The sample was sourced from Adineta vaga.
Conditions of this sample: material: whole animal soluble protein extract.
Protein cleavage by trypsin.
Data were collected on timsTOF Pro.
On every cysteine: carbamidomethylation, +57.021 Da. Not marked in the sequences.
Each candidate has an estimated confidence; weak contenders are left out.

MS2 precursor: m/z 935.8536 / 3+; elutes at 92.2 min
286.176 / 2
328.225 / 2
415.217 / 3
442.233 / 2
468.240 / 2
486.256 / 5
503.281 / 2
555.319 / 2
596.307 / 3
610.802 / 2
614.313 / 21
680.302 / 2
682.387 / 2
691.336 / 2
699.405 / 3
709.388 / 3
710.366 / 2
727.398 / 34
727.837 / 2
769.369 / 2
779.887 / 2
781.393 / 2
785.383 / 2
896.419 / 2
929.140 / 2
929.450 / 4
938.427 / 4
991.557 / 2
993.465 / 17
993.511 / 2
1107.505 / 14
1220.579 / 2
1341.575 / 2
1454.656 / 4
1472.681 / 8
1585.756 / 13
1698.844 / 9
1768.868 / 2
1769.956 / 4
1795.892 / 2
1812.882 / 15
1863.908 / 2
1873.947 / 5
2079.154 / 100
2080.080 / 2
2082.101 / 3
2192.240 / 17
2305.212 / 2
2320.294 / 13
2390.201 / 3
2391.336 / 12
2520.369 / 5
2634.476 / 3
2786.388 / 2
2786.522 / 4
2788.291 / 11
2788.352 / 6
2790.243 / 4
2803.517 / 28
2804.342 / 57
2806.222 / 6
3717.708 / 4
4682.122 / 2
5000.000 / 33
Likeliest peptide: TAIEAQIPIVPIVFSSYKPIYNVDK
Estimated confidence: high
Also possible: n/a
Formula: C133H209N29O37; Bonds covered: 7 of 24; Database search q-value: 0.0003; Precursor neutral mass: 2804.539 Da
Identified fragments:
286.176 / 2 = b3
328.225 / 2 = unknown
415.217 / 3 = b4
442.233 / 2 = internal IEAQ
468.240 / 2 = b5-H2O
486.256 / 5 = b5
503.281 / 2 = unknown
555.319 / 2 = unknown
596.307 / 3 = b6-H2O
610.802 / 2 = unknown
614.313 / 21 = b6
680.302 / 2 = unknown
682.387 / 2 = unknown
691.336 / 2 = unknown
699.405 / 3 = a7
709.388 / 3 = b7-H2O
710.366 / 2 = b7-NH3
727.398 / 34 = b7
727.837 / 2 = unknown
769.369 / 2 = unknown
779.887 / 2 = unknown
781.393 / 2 = unknown
785.383 / 2 = unknown
896.419 / 2 = unknown
929.140 / 2 = unknown
929.450 / 4 = unknown
938.427 / 4 = unknown
991.557 / 2 = y17(2+)
993.465 / 17 = unknown
993.511 / 2 = unknown
1107.505 / 14 = unknown
1220.579 / 2 = unknown
1341.575 / 2 = unknown
1454.656 / 4 = unknown
1472.681 / 8 = unknown
1585.756 / 13 = unknown
1698.844 / 9 = unknown
1768.868 / 2 = unknown
1769.956 / 4 = y15
1795.892 / 2 = unknown
1812.882 / 15 = unknown
1863.908 / 2 = unknown
1873.947 / 5 = unknown
2079.154 / 100 = y18
2080.080 / 2 = unknown
2082.101 / 3 = unknown
2192.240 / 17 = y19
2305.212 / 2 = unknown
2320.294 / 13 = y20
2390.201 / 3 = unknown
2391.336 / 12 = y21
2520.369 / 5 = y22
2634.476 / 3 = unknown
2786.388 / 2 = unknown
2786.522 / 4 = unknown
2788.291 / 11 = unknown
2788.352 / 6 = unknown
2790.243 / 4 = unknown
2803.517 / 28 = unknown
2804.342 / 57 = unknown
2806.222 / 6 = unknown
3717.708 / 4 = unknown
4682.122 / 2 = unknown
5000.000 / 33 = unknown